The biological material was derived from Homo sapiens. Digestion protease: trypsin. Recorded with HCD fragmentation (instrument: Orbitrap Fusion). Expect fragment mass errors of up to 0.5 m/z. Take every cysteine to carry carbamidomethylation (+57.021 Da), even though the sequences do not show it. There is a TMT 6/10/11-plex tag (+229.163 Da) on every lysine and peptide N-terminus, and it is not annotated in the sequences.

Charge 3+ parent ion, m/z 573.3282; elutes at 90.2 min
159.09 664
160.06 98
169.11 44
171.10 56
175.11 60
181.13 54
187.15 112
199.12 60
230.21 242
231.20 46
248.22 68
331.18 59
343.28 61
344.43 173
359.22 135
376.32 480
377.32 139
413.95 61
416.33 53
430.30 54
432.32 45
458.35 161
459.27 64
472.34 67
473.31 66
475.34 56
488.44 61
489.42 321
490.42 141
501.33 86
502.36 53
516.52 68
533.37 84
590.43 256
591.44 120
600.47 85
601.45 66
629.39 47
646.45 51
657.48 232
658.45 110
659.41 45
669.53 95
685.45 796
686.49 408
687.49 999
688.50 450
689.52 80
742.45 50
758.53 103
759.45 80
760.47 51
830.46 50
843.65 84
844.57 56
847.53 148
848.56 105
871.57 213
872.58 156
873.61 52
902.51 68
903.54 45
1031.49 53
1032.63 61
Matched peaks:
- 376.32: y1
- 489.42: y2
- 590.43: y3
- 687.49: y4
- 344.43: y4^2+
- 847.53: y5
- 359.22: b1
- 458.35: b2
- 685.45: b4
- 871.57: b5
- 1031.49: b6
- 516.52: b6^2+
- 472.34: y2-NH3
- 669.53: y4-H2O
- 830.46: y5-NH3
- 331.18: a1
- 430.30: a2
- 657.48: a4
- 159.09: W immonium
- 377.32: y1 M+1
- 459.27: b2 M+1
- 490.42: y2 M+1
- 591.44: y3 M+1
- 686.49: b4 M+1
- 688.50: y4 M+1
Peptide: EVNLWCPTLK, confident, 99%
Calculated monoisotopic mass: 1716.9639 Da
Precursor error: -0.6 ppm
Explained intensity: 69%
Bond coverage: 8 of 9
Source protein: SWI/SNF-related matrix-associated actin-dependent regulator of chromatin subfamily A containing DEAD/H box 1 (SMARCAD1, Q9H4L7)
Location: 563-572
Order not fixed by the main ion series: N3-L4